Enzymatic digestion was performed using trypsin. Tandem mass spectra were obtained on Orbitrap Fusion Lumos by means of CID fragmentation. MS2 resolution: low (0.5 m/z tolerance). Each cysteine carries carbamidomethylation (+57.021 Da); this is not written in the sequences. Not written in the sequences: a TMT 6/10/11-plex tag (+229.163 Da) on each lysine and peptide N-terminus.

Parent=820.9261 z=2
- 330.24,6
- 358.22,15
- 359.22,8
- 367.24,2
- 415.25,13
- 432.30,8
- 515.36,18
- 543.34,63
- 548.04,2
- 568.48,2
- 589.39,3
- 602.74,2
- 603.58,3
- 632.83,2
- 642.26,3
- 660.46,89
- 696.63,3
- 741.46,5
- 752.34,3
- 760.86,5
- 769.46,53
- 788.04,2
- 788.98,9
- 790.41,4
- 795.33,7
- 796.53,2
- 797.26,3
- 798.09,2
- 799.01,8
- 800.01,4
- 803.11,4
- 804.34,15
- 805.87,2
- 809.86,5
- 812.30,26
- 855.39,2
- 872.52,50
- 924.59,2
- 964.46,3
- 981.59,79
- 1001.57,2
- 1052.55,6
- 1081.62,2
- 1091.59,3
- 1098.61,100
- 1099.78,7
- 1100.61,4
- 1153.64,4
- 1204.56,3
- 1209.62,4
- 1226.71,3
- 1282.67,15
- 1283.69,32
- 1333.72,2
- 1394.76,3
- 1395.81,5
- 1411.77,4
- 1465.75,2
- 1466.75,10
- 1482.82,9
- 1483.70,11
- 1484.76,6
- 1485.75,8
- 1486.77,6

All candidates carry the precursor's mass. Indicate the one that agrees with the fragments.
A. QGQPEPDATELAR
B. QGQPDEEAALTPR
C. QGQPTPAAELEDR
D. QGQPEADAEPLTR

A, i.e. QGQPEPDATELAR. A count of matched b and y ions gives 20 for A, 9 for B, 11 for C and 11 for D.

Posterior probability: 0.99
Fragment ions: a1 (330.24) | b1 (358.22) | b2 (415.25) | a3 (515.36) | b3 (543.34) | y5 (589.39) | y6 (660.46) | a5 (741.46) | b5-NH3 (752.34) | b5 (769.46) | precursor-H2O 2+ (812.30) | y8-NH3 (855.39) | y8 (872.52) | b7-NH3 (964.46) | b7 (981.59) | y9 (1001.57) | b8 (1052.55) | y10-NH3 (1081.62) | y10 (1098.61) | y10 13C (1099.78) | b9 (1153.64) | y11-NH3 (1209.62) | y11 (1226.71) | b10 (1282.67) | y12 (1283.69) | b11 (1395.81) | b12 (1466.75)